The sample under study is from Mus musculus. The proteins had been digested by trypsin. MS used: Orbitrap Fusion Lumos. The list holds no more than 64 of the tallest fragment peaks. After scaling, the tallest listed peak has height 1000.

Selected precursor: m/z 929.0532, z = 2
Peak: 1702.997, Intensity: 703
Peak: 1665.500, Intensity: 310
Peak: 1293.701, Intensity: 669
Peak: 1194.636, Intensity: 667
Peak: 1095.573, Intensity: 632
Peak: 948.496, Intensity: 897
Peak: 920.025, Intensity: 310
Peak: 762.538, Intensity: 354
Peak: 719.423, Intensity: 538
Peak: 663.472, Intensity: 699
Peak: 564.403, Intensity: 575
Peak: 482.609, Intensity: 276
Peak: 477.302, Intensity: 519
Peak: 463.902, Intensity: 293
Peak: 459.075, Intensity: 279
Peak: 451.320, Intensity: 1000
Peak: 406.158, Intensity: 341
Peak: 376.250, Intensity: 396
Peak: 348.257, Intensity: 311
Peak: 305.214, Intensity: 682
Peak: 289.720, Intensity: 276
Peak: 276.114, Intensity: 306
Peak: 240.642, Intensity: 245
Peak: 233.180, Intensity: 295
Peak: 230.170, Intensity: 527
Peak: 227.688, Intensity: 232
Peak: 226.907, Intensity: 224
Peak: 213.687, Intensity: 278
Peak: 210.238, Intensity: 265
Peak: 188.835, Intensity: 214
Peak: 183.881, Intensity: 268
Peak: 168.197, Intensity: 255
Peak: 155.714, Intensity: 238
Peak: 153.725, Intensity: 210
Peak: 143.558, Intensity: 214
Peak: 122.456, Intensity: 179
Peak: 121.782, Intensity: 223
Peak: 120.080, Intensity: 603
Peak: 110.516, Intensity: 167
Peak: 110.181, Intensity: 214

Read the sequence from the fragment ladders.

Precursor neutral mass is 1856.092 Da (m/z 929.0532, charge state 2+).

y ladder, read from the C-terminal end, beginning with water plus a proton (19.018):
y1 451.320: +432.302 = K(+304.21)
y2 564.403: +113.083 = L/I
y3 663.472: +99.069 = V
y4 762.538: +99.066 = V
Between the last y ion and the whole peptide (MH+): 1094.56 = a gap, not read here

b ions: N-terminus first, starting mass one proton (1.007):
b1 376.250: +375.243 = A with the terminal +304.21
b2 477.302: +101.052 = T
b4 719.423: +242.121 = possibly E + L/I, or N + Q
b6 948.496: +229.073 = possibly D + N
b7 1095.573: +147.077 = F
b8 1194.636: +99.063 = V
b9 1293.701: +99.065 = V
Last b -> MH+ - H2O (whole peptide): 545.39 = possibly K(+304.21) + L/I

Together the steps give (tmtpro)-AT[242.121 Da][229.073 Da]FVVLK(tmtpro), with each open stretch written as its mass. Leu and Ile weigh the same, so both are written L.

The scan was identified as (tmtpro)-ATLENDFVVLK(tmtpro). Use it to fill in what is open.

242.121 = LE (calculated 242.127)
229.073 = ND (calculated 229.070)
Total: 1856.090 Da calculated, 1856.092 Da from the precursor.

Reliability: very strong
Fragment matches: imm(F) 120.08, intact tag 305.21, a1 348.26, b1 376.25, y1 451.32, b2 477.30, y2 564.40, y3 663.47, b4 719.42, y4 762.54, b6 948.50, b7 1095.57, b8 1194.64, b9 1293.70